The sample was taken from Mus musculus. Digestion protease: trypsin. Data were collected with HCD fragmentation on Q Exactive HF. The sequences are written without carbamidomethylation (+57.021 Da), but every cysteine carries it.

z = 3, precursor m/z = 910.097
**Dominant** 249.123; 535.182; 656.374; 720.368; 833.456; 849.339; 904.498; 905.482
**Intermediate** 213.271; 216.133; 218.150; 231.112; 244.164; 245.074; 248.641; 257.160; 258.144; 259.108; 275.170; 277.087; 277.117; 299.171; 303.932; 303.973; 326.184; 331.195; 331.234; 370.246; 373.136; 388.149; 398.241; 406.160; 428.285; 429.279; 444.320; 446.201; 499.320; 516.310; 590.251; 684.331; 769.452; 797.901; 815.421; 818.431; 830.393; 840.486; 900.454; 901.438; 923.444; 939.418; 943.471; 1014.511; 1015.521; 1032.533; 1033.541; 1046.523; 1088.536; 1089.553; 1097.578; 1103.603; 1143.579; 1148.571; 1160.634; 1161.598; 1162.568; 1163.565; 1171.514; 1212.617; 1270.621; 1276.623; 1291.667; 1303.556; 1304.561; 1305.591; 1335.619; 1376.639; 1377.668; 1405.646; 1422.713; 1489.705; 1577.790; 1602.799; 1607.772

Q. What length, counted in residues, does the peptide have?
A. It has 23 residues.

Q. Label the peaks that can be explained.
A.
y2 +QK	275.170
y4 +QL	516.310
y6 +GM[Oxidation]	720.368
y7 +L	833.456
y8 +A	904.498
y9 +Q	1032.533
y10 +E	1161.598
y11 +D	1276.623
y12 +E	1405.646
y19^2+	1088.536
b2 +EF	277.117
b3 +E	406.160
y2-H2O	257.160
y2-NH3	258.144
y3-H2O	370.246
y6-CH4SO	656.374
y7-CH4SO	769.452
y8-CH4SO	840.486
y9-NH3	1015.521
y10-H2O	1143.579
y11-CH4SO	1212.617
y14-NH3^2+	815.421
b2-H2O	259.108
b3-H2O	388.149
b4-H2O	535.182
b7-H2O	849.339
b11-H2O	1305.591
b16-H2O^2+	939.418
a2	249.123
SK internal	216.133
ED internal	245.074
EM[Oxidation] internal	277.087
DEQ internal	373.136
LGM[Oxidation]Q internal	446.201
y9 13C	1033.541

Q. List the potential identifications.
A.
1) EFEM[Oxidation]SNLQSKIEDEQALGM[Oxidation]QLQK	99%

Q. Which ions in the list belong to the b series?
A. b2 and b3.

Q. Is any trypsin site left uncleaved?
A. Number missed: 1, directly after K10.

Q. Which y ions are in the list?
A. y2, y4, y6, y7, y8, y9, y10, y11, y12 and y19.

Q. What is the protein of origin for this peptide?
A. Myosin-4 (Myh4, Q5SX39), residues 1088 to 1110 (not unique: other genes encoding it, 1).